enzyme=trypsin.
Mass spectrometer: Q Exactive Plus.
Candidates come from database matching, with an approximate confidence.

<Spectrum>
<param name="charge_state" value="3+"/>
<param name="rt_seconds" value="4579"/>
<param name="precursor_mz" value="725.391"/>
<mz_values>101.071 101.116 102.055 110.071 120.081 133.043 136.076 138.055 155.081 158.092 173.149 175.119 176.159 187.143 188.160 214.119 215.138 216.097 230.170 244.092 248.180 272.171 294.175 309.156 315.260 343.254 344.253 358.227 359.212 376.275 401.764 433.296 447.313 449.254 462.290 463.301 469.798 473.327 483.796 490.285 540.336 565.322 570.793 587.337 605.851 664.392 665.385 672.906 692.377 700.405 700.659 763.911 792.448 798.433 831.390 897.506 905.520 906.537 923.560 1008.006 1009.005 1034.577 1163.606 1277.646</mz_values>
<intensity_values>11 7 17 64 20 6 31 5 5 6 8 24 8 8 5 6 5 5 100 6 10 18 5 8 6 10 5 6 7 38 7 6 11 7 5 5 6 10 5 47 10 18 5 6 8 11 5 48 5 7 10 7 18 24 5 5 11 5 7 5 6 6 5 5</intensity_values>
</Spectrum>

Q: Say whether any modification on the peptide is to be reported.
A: Yep: a TMT 6/10/11-plex tag on the N-terminus.

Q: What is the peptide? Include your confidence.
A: (+229.16)-PYPPNVNEEIQVGHVPR (high)

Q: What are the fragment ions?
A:
imm. Q 101.071
imm. E 102.055
imm. H 110.071
imm. Y 136.076
y1-NH3 158.092
y1 175.119
whole tag 230.170
y2 272.171
int(PPN) 309.156
a2 462.290
b2 490.285
y5 565.322
b3 587.337
y6 664.392
y7 792.448
b5 798.433
b6 897.506
y8 905.520
y9 1034.577
y10 1163.606
y11 1277.646

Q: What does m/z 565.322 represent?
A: m/z 565.322 is y5: the last 5 residues (GHVPR), charge 1+.